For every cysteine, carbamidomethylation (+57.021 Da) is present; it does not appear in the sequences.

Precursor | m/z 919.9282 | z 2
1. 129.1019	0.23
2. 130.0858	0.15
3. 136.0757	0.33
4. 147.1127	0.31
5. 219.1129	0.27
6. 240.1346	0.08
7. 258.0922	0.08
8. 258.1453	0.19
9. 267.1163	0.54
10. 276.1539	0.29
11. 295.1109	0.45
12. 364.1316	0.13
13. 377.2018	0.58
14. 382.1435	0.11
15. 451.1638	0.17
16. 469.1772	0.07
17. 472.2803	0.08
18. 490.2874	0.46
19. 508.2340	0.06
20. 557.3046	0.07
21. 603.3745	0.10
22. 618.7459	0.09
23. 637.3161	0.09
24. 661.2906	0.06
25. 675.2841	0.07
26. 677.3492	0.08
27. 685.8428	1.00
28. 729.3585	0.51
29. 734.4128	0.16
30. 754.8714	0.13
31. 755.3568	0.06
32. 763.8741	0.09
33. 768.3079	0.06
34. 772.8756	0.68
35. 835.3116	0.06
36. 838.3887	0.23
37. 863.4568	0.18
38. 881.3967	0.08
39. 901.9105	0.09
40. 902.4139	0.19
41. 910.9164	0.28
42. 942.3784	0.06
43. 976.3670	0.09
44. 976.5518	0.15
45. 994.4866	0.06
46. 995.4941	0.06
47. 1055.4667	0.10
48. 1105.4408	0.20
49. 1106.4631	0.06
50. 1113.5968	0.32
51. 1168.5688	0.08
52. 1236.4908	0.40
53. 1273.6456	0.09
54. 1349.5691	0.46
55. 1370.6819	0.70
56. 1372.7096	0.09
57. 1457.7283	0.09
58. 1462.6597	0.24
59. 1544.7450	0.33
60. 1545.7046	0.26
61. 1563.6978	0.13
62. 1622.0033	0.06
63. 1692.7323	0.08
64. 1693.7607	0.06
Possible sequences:
  YMSSPCHIEMILTEK	0.99
Mods: only the fixed ones
Elemental formula: C79H127N19O25S3
Calculated mass: 1837.8413 Da
Precursor error: +0.3 ppm
Intensity explained: 86%
Backbone bonds with an ion: 14 of 14
Measured neutral mass: 1837.842 Da
Cleavage: one end was not made by the enzyme
Labelled peaks: 147.1127 y_1 +K; 276.1539 y_2 +E; 377.2018 y_3 +T; 490.2874 y_4 +L; 603.3745 y_5 +I; 734.4128 y_6 +M; 863.4568 y_7 +E; 976.5518 y_8 +I; 1113.5968 y_9 +H; 557.3046 y_9 2+; 1273.6456 y_10 +C; 637.3161 y_10 2+; 1370.6819 y_11 +P; 685.8428 y_11 2+; 1457.7283 y_12 +S; 729.3585 y_12 2+; 1544.7450 y_13 +S; 772.8756 y_13 2+; 838.3887 y_14 2+ +M; 295.1109 b_2 +YM; 382.1435 b_3 +S; 469.1772 b_4 +S; 1105.4408 b_9; 1236.4908 b_10 +M; 618.7459 b_10 2+; 1349.5691 b_11 +I; 675.2841 b_11 2+; 1462.6597 b_12 +L; 1563.6978 b_13 +T; 1692.7323 b_14 +E; 129.1019 y_1-H2O; 130.0858 y_1-NH3; 258.1453 y_2-H2O; 472.2803 y_4-H2O; 763.8741 y_13-H2O 2+; 364.1316 b_3-H2O; 451.1638 b_4-H2O; 1545.7046 b_13-H2O; 267.1163 a_2; 910.9164 precursor-H2O 2+; 258.0922 internal PC; 508.2340 internal PCHI; 136.0757 Imm-Y

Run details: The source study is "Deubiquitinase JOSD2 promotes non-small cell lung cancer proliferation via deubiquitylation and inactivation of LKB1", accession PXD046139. Sample: Homo sapiens. The study asks how the deubiquitinase JOSD2 promotes non-small cell lung cancer growth, and it identifies LKB1 as a substrate whose kinase activity JOSD2 suppresses. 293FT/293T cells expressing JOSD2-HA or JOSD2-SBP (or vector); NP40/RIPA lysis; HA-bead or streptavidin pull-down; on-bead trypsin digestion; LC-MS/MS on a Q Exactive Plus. Sample details: material: cell lysate affinity pull-down. Proteolytic enzyme: trypsin. MS instrument: Q Exactive Plus | fragmentation: HCD.